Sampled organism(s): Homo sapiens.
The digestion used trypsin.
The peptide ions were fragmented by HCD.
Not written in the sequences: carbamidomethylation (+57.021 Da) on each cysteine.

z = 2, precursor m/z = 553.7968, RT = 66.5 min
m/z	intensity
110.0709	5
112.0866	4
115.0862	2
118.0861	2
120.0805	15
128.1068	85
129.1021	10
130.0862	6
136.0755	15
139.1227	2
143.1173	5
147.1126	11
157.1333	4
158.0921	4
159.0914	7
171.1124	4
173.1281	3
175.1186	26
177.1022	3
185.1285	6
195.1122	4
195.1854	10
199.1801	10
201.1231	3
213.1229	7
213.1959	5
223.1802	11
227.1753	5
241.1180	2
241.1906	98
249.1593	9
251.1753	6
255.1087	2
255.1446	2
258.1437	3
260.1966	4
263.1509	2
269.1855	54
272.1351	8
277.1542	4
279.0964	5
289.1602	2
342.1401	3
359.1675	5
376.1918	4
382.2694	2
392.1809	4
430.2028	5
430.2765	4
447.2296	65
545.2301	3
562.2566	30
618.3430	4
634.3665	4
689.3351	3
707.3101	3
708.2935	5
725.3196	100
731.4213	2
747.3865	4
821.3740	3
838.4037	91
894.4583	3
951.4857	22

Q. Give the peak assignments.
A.
175.1186 y1 +R
289.1602 y2 +N
376.1918 y3 +S
447.2296 y4 +A
562.2566 y5 +D
725.3196 y6 +Y
838.4037 y7 +I
951.4857 y8 +L
269.1855 b2 +(ac)-LL
382.2694 b3 +I
158.0921 y1-NH3
272.1351 y2-NH3
359.1675 y3-NH3
430.2028 y4-NH3
545.2301 y5-NH3
707.3101 y6-H2O
708.2935 y6-NH3
821.3740 y7-NH3
251.1753 b2-H2O
128.1068 a1
241.1906 a2
199.1801 internal LI-CO
227.1753 internal LI
249.1593 internal IY-CO
277.1542 internal IY
279.0964 internal YD
392.1809 internal IYD
112.0866 imm(R-NH3)
136.0755 imm(Y)

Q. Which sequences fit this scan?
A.
- (ac)-LLIYDASNR (prob. 0.99)

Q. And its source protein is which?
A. Immunoglobulin kappa variable 3D-11 (IGKV3D-11, A0A0A0MRZ8), residues 66 to 74; number of other genes with the same peptide: 1.